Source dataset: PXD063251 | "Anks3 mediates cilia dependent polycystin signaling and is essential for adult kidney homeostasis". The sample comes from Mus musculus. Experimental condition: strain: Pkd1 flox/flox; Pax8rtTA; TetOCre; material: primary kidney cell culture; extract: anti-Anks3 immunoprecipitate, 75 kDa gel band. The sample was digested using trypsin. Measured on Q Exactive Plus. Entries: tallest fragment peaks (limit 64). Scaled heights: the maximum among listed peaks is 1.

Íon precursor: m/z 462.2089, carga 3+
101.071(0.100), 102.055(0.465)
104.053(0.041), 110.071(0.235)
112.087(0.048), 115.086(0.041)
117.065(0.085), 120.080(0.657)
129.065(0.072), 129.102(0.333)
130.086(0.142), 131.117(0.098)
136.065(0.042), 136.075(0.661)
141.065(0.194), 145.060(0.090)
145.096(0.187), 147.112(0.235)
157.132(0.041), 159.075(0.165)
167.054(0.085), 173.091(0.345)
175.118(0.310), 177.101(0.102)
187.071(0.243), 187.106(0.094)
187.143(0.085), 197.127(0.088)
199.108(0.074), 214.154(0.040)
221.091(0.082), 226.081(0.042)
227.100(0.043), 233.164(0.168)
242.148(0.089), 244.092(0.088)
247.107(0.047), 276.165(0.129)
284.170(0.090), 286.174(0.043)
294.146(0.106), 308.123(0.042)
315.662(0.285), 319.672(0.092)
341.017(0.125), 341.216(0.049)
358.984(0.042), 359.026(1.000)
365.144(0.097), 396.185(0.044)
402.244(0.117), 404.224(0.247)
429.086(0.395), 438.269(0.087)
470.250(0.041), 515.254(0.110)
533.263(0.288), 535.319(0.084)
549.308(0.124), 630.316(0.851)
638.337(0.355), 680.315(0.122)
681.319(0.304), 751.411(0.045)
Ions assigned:
* 175.118 = y1+
* 276.165 = y2+
* 404.224 = y3+
* 533.263 = y4+
* 630.316 = y5+
* 315.662 = y5++
* 145.060 = b2+
* 308.123 = b3+
* 365.144 = b4+
* 515.254 = y4-H2O+
* 117.065 = a2+
* 101.071 = Imm-Q
* 102.055 = Imm-E
* 112.087 = Imm-R-NH3
* 120.080 = Imm-F
* 136.075 = Imm-Y
Proposed sequence: SGYGFNEPEQTR
Match probability: 0.99
Molecular formula: C59H85N17O22 | Theoretical neutral mass: 1383.6055 Da | Matched intensity: 40% | Bond coverage: 8 of 11 | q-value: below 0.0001 | Neutral mass: 1383.605 Da